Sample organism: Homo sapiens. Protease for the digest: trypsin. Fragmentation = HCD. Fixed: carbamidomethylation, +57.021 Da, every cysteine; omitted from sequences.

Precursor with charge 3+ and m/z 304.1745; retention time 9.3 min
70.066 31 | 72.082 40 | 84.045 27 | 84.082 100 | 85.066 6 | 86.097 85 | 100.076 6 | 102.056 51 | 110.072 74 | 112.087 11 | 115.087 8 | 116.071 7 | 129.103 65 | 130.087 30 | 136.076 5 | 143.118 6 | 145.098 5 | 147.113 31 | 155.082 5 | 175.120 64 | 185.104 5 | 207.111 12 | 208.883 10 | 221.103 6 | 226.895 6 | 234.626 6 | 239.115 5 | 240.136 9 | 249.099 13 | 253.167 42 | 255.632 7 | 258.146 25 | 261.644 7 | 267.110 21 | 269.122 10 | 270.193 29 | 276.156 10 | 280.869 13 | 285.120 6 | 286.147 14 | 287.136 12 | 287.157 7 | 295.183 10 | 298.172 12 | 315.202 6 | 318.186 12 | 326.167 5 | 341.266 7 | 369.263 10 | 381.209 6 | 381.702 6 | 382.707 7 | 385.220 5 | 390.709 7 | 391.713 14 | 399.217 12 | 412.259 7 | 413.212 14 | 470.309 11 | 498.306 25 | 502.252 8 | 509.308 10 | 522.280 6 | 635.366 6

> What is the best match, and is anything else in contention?
1) LRVEHEK 99%

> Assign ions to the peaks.
mz,ion
72.082,imm V
84.045,imm E-H2O
84.082,imm K-NH3
86.097,imm L/I
102.056,imm E
110.072,imm H
112.087,imm R-NH3
129.103,y1-H2O
130.087,y1-NH3
147.113,y1
207.111,y3^2
239.115,internal-EH-CO
249.099,internal-EH-H2O
253.167,b2-NH3
258.146,y2-H2O
267.110,internal-EH
270.193,b2
276.156,y2
298.172,p-H2O^3
318.186,b5^2
341.266,a3
369.263,b3
382.707,b6^2
385.220,internal-RVE
390.709,y6-NH3^2
399.217,y6^2
413.212,y3
470.309,a4
498.306,b4
522.280,internal-RVEH
635.366,b5

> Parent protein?
Kinesin-1 heavy chain (KIF5B, P33176), residues 747 to 753.

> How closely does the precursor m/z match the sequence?
Calculated m/z: 304.1750; error: -1.7 ppm.

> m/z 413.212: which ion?
Ion: y3. m/z: 413.212. Corresponds to the last 3 residues (HEK), charge 1+.